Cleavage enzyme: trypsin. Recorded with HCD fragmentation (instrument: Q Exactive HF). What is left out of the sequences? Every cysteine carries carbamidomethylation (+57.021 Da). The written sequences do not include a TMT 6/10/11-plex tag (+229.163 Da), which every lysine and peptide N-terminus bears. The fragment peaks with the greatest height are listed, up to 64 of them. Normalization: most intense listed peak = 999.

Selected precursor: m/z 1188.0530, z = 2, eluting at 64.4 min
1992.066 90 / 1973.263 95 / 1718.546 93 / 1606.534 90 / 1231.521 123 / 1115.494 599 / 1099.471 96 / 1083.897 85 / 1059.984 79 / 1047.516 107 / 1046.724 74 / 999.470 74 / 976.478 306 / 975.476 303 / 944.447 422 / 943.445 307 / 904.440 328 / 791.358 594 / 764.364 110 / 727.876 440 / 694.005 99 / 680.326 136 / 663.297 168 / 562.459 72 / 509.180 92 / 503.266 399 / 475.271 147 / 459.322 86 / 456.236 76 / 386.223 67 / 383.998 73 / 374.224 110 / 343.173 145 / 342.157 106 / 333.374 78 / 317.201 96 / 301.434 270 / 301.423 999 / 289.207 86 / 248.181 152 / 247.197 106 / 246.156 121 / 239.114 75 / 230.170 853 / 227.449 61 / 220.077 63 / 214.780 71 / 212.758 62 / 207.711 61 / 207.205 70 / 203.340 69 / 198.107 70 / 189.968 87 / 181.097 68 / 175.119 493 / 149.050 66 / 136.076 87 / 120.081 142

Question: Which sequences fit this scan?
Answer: SGECQLAAVDGDFLYCNAR, firm

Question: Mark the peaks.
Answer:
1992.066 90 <unassigned> / 1973.263 95 <unassigned> / 1718.546 93 <unassigned> / 1606.534 90 <unassigned> / 1231.521 123 <unassigned> / 1115.494 599 <y9> / 1099.471 96 <unassigned> / 1083.897 85 <unassigned> / 1059.984 79 <unassigned> / 1047.516 107 <unassigned> / 1046.724 74 <unassigned> / 999.470 74 <unassigned> / 976.478 306 <b7 iso1> / 975.476 303 <b7> / 944.447 422 <unassigned> / 943.445 307 <y7> / 904.440 328 <b6> / 791.358 594 <b5> / 764.364 110 <unassigned> / 727.876 440 <unassigned> / 694.005 99 <unassigned> / 680.326 136 <unassigned> / 663.297 168 <b4> / 562.459 72 <unassigned> / 509.180 92 <internal YCNA> / 503.266 399 <b3> / 475.271 147 <a3> / 459.322 86 <unassigned> / 456.236 76 <unassigned> / 386.223 67 <unassigned> / 383.998 73 <unassigned> / 374.224 110 <b2> / 343.173 145 <y3-NH3> / 342.157 106 <unassigned> / 333.374 78 <unassigned> / 317.201 96 <b1> / 301.434 270 <unassigned> / 301.423 999 <unassigned> / 289.207 86 <a1> / 248.181 152 <unassigned> / 247.197 106 <unassigned> / 246.156 121 <y2> / 239.114 75 <unassigned> / 230.170 853 <intact tag> / 227.449 61 <unassigned> / 220.077 63 <unassigned> / 214.780 71 <unassigned> / 212.758 62 <unassigned> / 207.711 61 <unassigned> / 207.205 70 <unassigned> / 203.340 69 <unassigned> / 198.107 70 <unassigned> / 189.968 87 <unassigned> / 181.097 68 <unassigned> / 175.119 493 <y1> / 149.050 66 <unassigned> / 136.076 87 <imm. Y> / 120.081 142 <imm. F>

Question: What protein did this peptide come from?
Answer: Sialidase-4 (Neu4, Q8BZL1), residues 220 to 238.